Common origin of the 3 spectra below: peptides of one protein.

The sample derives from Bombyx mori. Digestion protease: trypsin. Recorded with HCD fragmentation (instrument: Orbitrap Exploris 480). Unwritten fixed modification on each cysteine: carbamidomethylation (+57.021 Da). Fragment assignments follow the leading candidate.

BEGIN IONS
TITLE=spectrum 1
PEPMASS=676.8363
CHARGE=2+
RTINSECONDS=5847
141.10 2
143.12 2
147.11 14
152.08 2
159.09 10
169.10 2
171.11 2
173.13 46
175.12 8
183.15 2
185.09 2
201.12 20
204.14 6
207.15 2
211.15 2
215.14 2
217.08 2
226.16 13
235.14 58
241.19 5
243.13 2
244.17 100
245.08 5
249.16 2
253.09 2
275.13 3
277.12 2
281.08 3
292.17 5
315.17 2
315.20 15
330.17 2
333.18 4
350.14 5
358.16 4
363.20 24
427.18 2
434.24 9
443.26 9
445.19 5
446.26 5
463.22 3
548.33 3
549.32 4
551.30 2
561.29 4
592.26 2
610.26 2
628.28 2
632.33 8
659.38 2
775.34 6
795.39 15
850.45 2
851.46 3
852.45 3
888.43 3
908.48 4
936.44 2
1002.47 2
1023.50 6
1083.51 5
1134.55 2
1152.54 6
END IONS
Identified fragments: 147.11 = y1 | 204.14 = y2 | 333.18 = y3 | 446.26 = y4 | 561.29 = y5 | 632.33 = y6 | 795.39 = y7 | 908.48 = y8 | 1023.50 = y9 | 1152.54 = y10 | 201.12 = b2 | 330.17 = b3 | 445.19 = b4 | 315.17 = y3-H2O | 1134.55 = y10-H2O | 427.18 = b4-H2O | 173.13 = a2 | 350.14 = int(YAD) | 358.16 = int(LED) | 463.22 = int(DIYA)
Ranking:
1. SLEDIYADLEGK	99%

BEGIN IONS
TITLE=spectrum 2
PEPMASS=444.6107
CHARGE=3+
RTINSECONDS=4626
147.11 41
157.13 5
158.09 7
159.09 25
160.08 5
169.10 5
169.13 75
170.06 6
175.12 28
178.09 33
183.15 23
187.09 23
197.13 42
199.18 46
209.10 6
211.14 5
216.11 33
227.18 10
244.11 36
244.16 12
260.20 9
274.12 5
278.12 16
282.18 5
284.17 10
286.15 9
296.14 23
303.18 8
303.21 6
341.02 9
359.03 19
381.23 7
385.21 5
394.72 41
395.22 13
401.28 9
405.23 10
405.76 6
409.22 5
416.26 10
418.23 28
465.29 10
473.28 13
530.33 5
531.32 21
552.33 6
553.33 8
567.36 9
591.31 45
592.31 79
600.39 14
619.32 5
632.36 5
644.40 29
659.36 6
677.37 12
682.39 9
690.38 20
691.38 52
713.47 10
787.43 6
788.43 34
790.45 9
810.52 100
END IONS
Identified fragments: 175.12 = y1 | 303.18 = y3 | 416.26 = y4 | 600.39 = y6 | 713.47 = y7 | 810.52 = y8 | 405.76 = y8++ | 553.33 = y11++ | 227.18 = b2 | 158.09 = y1-NH3 | 286.15 = y3-NH3 | 199.18 = a2 | 278.12 = int(SAH-H2O) | 282.18 = int(PIA) | 296.14 = int(SAH) | 409.22 = int(ISAH)
Ranking:
1. LISAHPIALIGAR	99%

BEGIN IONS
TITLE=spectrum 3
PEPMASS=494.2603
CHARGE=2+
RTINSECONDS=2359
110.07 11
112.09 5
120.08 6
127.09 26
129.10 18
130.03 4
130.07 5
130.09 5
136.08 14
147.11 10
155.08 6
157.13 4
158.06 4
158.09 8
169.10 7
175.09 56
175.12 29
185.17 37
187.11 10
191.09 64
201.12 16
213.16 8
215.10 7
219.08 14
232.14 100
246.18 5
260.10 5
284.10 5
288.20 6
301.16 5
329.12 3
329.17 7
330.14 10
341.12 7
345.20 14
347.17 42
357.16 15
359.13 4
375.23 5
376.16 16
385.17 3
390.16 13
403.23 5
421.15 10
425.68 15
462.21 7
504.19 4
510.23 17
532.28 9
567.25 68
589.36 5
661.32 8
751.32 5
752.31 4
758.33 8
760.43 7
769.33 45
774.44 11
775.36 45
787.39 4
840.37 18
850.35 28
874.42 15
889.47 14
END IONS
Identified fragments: 175.12 = y1 | 403.23 = y3 | 532.28 = y4 | 661.32 = y5 | 775.36 = y6 | 874.42 = y7 | 213.16 = b2 | 158.09 = y1-NH3 | 758.33 = y6-NH3 | 185.17 = a2 | 112.09 = Imm-R-NH3
Ranking:
1. LVNEEIDR	99%

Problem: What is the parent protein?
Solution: Major facilitator superfamily (MFS) profile domain-containing protein (A0A8R1WF79).

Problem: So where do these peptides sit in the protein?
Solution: LISAHPIALIGAR (112-124), LVNEEIDR (231-238), SLEDIYADLEGK (461-472).

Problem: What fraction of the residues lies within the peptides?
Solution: They cover 33 of 488 residues (7%).